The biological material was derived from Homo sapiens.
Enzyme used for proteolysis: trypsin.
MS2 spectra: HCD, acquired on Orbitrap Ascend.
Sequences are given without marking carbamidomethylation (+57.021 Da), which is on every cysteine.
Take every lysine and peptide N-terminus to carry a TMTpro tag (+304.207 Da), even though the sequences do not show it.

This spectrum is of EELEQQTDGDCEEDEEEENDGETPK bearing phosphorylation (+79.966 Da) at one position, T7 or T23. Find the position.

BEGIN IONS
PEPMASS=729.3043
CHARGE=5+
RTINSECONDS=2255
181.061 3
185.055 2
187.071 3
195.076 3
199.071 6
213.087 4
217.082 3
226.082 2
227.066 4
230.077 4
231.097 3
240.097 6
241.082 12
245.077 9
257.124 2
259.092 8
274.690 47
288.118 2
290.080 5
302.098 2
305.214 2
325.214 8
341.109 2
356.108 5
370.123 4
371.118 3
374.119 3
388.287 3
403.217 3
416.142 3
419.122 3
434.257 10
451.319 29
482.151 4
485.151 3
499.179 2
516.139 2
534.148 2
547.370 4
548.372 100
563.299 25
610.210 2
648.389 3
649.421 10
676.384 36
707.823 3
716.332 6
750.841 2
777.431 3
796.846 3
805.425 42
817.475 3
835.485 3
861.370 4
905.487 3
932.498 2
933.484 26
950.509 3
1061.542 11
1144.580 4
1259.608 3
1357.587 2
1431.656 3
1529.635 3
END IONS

y3++ at 325.214, y3 at 649.421 and y5 at 835.485 can be explained by T7 but not by T23. EELEQQT(ph)DGDCEEDEEEENDGETPK, modified at T7.

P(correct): 99%
Explained peaks:
int GE 187.071
int ET-H2O 213.087
int ED-CO 217.082
int ED-H2O 227.066
int ND 230.077
int ET 231.097
int EE-H2O 241.082
int ED 245.077
int QQ 257.124
int EE 259.092
y2++ 274.690
int GET 288.118
int CE 290.080
int DGE 302.098
intact tag 305.214
y3++ 325.214
int EED-H2O 356.108
int EED 374.119
int ENDG 416.142
int CEE 419.122
b1 434.257
y1 451.319
int DCEE 534.148
y2 548.372
b2 563.299
a3 648.389
y3 649.421
b3 676.384
a4 777.431
b4 805.425
y5-H2O 817.475
y5 835.485
a5 905.487
y6-H2O 932.498
b5 933.484
y6 950.509
b6 1061.542
b7-H3PO4 1144.580
b8-H3PO4 1259.608
b8 1357.587
b10-H3PO4 1431.656
b10 1529.635